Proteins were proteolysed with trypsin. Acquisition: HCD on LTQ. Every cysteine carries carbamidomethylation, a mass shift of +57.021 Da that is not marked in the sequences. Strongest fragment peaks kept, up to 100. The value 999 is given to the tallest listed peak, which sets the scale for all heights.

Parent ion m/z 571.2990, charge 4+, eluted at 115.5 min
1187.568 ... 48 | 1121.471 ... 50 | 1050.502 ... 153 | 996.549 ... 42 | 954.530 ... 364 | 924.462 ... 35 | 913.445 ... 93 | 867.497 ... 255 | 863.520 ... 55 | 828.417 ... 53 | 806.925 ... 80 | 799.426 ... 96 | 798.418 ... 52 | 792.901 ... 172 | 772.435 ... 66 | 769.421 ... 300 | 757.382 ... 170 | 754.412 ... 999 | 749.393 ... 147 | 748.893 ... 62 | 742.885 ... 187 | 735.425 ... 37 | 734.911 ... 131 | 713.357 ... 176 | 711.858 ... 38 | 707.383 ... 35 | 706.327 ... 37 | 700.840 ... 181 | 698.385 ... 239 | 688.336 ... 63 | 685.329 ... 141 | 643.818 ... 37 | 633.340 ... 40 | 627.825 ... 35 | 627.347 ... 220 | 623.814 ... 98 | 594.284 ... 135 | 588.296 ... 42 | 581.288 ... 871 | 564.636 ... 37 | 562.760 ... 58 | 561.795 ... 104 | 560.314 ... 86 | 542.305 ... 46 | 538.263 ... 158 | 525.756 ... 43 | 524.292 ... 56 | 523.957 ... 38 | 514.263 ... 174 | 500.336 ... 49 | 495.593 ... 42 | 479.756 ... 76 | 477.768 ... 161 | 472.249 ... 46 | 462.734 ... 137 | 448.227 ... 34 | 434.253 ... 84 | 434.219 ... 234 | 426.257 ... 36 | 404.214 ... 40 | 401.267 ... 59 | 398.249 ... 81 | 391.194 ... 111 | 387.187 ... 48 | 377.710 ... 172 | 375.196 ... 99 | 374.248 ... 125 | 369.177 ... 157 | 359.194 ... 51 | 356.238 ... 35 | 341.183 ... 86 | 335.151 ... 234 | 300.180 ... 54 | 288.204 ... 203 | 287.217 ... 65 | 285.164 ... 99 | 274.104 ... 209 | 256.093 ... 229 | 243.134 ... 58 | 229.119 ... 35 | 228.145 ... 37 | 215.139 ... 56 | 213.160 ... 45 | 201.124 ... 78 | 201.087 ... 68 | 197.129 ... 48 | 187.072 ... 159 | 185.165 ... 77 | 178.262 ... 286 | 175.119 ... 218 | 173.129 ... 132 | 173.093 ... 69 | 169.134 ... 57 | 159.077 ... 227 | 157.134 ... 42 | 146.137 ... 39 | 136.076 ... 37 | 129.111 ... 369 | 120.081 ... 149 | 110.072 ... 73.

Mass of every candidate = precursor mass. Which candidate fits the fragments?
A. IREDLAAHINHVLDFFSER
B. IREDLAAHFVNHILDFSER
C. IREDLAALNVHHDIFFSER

C = IREDLAALNVHHDIFFSER.

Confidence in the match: 99%
Fragment annotation:
m/z 110.072: immonium H
m/z 120.081: immonium F
m/z 175.119: y1
m/z 341.183: b6-NH3++
m/z 391.194: y3
m/z 495.593: b13+++
m/z 514.263: b4
m/z 525.756: y8++
m/z 538.263: y4
m/z 594.284: y9++
m/z 627.347: b5
m/z 643.818: y10++
m/z 685.329: y5
m/z 698.385: b6
m/z 700.840: y11++
m/z 742.885: b13++
m/z 757.382: y12++
m/z 769.421: b7
m/z 792.901: y13++
m/z 798.418: y6
m/z 799.426: b14++
m/z 828.417: y14++
m/z 913.445: y7
m/z 996.549: b9
m/z 1050.502: y8
m/z 1187.568: y9